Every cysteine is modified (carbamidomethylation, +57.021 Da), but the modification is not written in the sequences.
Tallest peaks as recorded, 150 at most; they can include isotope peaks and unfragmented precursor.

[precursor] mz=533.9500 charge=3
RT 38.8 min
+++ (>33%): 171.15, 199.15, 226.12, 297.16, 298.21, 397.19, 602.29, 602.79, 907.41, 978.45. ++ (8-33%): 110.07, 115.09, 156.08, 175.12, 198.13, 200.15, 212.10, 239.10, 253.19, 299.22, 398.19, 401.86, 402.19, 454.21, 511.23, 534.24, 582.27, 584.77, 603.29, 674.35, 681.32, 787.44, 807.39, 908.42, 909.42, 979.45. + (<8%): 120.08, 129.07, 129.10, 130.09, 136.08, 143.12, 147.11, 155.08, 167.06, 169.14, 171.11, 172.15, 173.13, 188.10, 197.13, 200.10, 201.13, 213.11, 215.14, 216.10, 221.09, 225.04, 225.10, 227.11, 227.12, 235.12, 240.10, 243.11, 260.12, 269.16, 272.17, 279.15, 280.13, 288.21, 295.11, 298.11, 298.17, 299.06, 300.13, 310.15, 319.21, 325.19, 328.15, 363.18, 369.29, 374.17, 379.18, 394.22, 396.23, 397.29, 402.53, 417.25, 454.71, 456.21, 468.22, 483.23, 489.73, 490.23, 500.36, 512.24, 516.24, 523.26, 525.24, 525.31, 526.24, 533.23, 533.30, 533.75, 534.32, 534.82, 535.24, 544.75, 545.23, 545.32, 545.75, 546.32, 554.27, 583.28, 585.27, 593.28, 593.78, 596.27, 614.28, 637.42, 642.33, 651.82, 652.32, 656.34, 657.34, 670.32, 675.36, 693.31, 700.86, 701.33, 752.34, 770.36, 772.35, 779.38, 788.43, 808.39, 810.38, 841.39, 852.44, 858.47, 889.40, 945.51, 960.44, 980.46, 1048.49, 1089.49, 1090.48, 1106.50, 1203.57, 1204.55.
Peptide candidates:
1. VVVVPQAPEFHPGSH - 99%
Modified residues: none | Chemical formula: C74H110N20O20 | Theoretical neutral mass: 1598.8205 Da | Matched intensity: 69% | Source protein: Fibronectin type-III domain-containing protein 3A (FNDC3A, Q9Y2H6) | Position in protein: 94-108 | Organism: Homo sapiens | Precursor neutral mass: 1598.828 Da | Residues the ladder does not order: P8-E9, F10-H11
Fragment annotation: 110.07 [imm. H] | 120.08 [imm. F] | 155.08 [int PG] | 156.08 [y(1)] | 169.14 [int VP-CO] | 171.15 [a(2)] | 172.15 [a(2) 13C] | 197.13 [int VP] | 198.13 [int PQ-CO] | 199.15 [b(2)] | 200.10 [int QA] | 200.15 [b(2) 13C] | 225.10 [y(2)-H2O] | 226.12 [int PQ] | 227.11 [int PE] | 227.12 [int PQ 13C] | 235.12 [int HP] | 243.11 [y(2)] | 297.16 [int PQA] | 298.21 [b(3)] | 299.22 [b(3) 13C] | 300.13 [y(3)] | 325.19 [int VPQ] | 369.29 [a(4)] | 374.17 [int PEF] | 379.18 [y(4)-H2O] | 396.23 [int VPQA] | 397.19 [y(4)] | 397.29 [b(4)] | 398.19 [y(4) 13C] | 454.21 [y(8)++] | 454.71 [y(8)++ 13C] | 489.73 [y(9)++] | 490.23 [y(9)++ 13C] | 511.23 [int PEFH] | 512.24 [int PEFH 13C] | 516.24 [y(5)-H2O] | 523.26 [int PQAPE] | 544.75 [y(10)-H2O++] | 593.28 [y(11)-H2O++] | 593.78 [y(11)-H2O++ 13C] | 602.29 [y(11)++] | 602.79 [y(11)++ 13C] | 603.29 [y(11)++ 13C2] | 651.82 [y(12)++] | 652.32 [y(12)++ 13C] | 681.32 [y(6)] | 889.40 [y(8)-H2O] | 907.41 [y(8)] | 908.42 [y(8) 13C] | 909.42 [y(8) 13C2] | 960.44 [y(9)-H2O] | 978.45 [y(9)] | 979.45 [y(9) 13C] | 980.46 [y(9) 13C2] | 1089.49 [y(10)-NH3] | 1090.48 [y(10)-NH3 13C] | 1106.50 [y(10)] | 1203.57 [y(11)]

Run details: Sampled organism(s): Homo sapiens. Spectra were acquired by HCD fragmentation.